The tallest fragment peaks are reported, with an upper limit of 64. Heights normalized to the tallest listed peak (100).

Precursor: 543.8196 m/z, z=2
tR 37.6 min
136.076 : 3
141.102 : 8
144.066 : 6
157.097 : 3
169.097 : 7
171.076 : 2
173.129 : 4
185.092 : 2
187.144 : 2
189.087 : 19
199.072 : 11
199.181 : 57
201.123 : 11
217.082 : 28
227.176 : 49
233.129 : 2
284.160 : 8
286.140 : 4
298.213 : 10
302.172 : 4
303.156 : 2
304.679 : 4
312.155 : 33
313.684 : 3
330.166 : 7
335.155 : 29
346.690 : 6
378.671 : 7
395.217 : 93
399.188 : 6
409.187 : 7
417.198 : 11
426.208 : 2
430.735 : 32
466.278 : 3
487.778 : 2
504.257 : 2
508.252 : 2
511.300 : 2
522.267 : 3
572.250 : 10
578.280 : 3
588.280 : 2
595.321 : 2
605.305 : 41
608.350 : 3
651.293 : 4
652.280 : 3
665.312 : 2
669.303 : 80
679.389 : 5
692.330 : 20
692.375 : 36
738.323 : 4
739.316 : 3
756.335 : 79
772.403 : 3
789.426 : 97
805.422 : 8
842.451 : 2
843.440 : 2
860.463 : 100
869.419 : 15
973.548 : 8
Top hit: IIAPPERKY [almost certain, 99%]
Elemental formula: C51H83N13O13
Theoretical neutral mass: 1085.6233 Da
Mass error: +1.2 ppm
Matched intensity: 51%
Order taken from the database: R7-Y9
Labelled peaks:
136.076 : 3 "immonium Y"
141.102 : 8 "internal AP-CO"
144.066 : 6 "?"
157.097 : 3 "?"
169.097 : 7 "internal AP"
171.076 : 2 "?"
173.129 : 4 "?"
185.092 : 2 "?"
187.144 : 2 "?"
189.087 : 19 "?"
199.072 : 11 "?"
199.181 : 57 "a2"
201.123 : 11 "?"
217.082 : 28 "?"
227.176 : 49 "b2"
233.129 : 2 "?"
284.160 : 8 "?"
286.140 : 4 "?"
298.213 : 10 "b3"
302.172 : 4 "?"
303.156 : 2 "?"
304.679 : 4 "?"
312.155 : 33 "?"
313.684 : 3 "?"
330.166 : 7 "?"
335.155 : 29 "?"
346.690 : 6 "y5++"
378.671 : 7 "?"
395.217 : 93 "y6++"
399.188 : 6 "?"
409.187 : 7 "?"
417.198 : 11 "?"
426.208 : 2 "?"
430.735 : 32 "y7++"
466.278 : 3 "y3"
487.778 : 2 "?"
504.257 : 2 "?"
508.252 : 2 "?"
511.300 : 2 "internal PERK"
522.267 : 3 "?"
572.250 : 10 "?"
578.280 : 3 "?"
588.280 : 2 "?"
595.321 : 2 "y4"
605.305 : 41 "?"
608.350 : 3 "internal PPERK"
651.293 : 4 "?"
652.280 : 3 "?"
665.312 : 2 "?"
669.303 : 80 "?"
679.389 : 5 "?"
692.330 : 20 "?"
692.375 : 36 "y5"
738.323 : 4 "?"
739.316 : 3 "?"
756.335 : 79 "?"
772.403 : 3 "y6-NH3"
789.426 : 97 "y6"
805.422 : 8 "?"
842.451 : 2 "y7-H2O"
843.440 : 2 "y7-NH3"
860.463 : 100 "y7"
869.419 : 15 "?"
973.548 : 8 "y8"
Likely co-fragmented peptide: DTISPYSRM(ox) (2+), giving b2 217.082, b3 330.166, y3 409.187, b4 417.198, y4 572.250, y5 669.303, y6 756.335, y7 869.419

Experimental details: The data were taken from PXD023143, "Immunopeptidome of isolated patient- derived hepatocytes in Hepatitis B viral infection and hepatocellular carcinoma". The sample analysed here came from Homo sapiens. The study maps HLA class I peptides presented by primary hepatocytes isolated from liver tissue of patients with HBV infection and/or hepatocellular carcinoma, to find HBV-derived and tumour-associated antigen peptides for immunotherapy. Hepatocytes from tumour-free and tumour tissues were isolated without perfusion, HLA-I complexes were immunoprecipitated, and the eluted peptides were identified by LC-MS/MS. Conditions of this sample: extract: HLA-I bound peptides (immunoprecipitation). Enzyme field: none; sample not digested. Acquisition: HCD on Orbitrap Fusion Lumos.